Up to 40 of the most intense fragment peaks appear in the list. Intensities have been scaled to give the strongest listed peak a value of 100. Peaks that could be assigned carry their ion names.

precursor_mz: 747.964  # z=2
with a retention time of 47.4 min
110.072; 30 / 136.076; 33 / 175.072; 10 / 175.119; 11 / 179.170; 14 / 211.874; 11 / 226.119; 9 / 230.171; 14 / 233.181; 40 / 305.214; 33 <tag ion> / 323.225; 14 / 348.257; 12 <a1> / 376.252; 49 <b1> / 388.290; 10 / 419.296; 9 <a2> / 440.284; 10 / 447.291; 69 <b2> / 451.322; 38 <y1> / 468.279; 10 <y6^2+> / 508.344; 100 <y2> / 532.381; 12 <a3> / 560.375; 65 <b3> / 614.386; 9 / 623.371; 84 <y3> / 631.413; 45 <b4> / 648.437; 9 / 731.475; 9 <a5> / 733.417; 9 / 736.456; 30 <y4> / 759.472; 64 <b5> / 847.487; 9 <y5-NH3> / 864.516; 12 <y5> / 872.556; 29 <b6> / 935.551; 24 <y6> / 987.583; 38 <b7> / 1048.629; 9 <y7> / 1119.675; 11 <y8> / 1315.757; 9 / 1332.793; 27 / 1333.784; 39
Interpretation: [TMTpro]-AAIAQLN[Deamidated]GK[TMTpro] [near certain, 99%]
Modifications: a TMTpro tag on the N-terminus, deamidation on N7 and a TMTpro tag on K9
Elemental formula: C54[13C]14H117N13[15N]4O19
Calculated mass: 1493.9063 Da
Bond coverage: 8 of 8
Protein: RNA-binding protein 14 (Rbm14, Q8C2Q3)
Position in protein: 127-135
Taxon: Mus musculus
Observed mass: 1493.913 Da
Stretches of unproven order: none

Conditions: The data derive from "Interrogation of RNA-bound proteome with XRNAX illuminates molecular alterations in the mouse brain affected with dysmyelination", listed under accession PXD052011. The origin of the sample is Mus musculus. Experimental condition: material: whole brain. Protease used: trypsin. Fragmentation was carried out by HCD, with Q Exactive HF-X as the instrument.